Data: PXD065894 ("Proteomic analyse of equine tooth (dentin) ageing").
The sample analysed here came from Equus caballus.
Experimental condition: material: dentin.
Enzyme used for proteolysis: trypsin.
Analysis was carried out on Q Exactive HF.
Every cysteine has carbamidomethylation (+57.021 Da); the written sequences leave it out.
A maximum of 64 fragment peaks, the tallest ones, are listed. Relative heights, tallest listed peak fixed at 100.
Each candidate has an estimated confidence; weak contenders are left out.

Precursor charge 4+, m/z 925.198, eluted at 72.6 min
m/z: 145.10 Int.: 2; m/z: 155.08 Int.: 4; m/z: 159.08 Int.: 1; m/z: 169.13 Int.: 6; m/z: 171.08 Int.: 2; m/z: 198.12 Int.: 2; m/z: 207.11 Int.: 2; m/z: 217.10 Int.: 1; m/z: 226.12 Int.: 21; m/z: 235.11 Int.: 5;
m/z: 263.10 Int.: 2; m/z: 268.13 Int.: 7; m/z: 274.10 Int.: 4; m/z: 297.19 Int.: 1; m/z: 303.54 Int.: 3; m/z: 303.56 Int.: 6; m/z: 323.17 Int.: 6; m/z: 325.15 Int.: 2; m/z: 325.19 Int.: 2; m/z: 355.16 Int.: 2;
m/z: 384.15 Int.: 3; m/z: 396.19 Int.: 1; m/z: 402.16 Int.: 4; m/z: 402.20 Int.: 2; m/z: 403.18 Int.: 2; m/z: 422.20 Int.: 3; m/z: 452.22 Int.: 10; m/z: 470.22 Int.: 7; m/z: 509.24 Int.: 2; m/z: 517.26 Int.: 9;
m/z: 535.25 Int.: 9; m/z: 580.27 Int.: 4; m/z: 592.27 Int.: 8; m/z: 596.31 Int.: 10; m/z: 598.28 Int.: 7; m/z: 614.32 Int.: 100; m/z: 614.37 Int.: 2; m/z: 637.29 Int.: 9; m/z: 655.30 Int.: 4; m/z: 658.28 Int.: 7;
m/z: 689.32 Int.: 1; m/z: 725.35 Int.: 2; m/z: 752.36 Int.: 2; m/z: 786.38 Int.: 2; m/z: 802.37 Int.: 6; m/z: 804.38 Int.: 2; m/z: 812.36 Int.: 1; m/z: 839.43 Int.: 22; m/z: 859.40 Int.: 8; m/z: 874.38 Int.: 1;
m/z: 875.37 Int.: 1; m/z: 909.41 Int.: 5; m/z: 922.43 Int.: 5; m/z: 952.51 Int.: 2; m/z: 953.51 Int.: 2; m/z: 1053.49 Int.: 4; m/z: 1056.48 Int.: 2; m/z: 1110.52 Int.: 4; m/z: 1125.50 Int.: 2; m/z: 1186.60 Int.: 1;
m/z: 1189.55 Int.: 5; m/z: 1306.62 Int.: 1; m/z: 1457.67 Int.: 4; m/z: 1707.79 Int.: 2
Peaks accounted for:
y5+: 614.32
y7+: 839.43
int(PQ): 226.12
y5-H2O+: 596.31
y4+: 517.26
int(PP[Oxidation]GPP[Oxidation]G): 535.25
b8-H2O+: 637.29
b7+: 598.28
int(GPP[Oxidation]): 268.13
int(PQP): 323.17
int(FS): 235.11
b14+: 1189.55
b11+: 922.43
b7-H2O+: 580.27
int(GP): 155.08
b3+: 274.10
b8+: 655.30
b5+: 402.16
b5-H2O+: 384.15
int(P[Oxidation]GPPG): 422.20
int(FS-CO): 207.11
int(GPP[Oxidation]G): 325.15
b20+: 1707.79
y8+ isotope: 953.51
int(FD): 263.10
y8+: 952.51
int(AGPV): 325.19
y6-NH3+: 725.35
int(PQ-CO): 198.12
b9+: 752.36
int(P[Oxidation]G): 171.08
y10+: 1186.60
int(FS-H2O): 217.10
b2+: 159.08
int(PPSGG): 396.19
Potential peptides: {"TGDAGPVGPP[Oxidation]GPP[Oxidation]GPP[Oxidation]GPPGPPSGGFDFSFLPQPP[Oxidation]QEK": "very low, 20%", "TGDAGPVGPP[Oxidation]GPP[Oxidation]GPPGPP[Oxidation]GPPSGGFDFSFLPQPP[Oxidation]QEK": "very low, 20%"}
Measured neutral mass: 3696.763 Da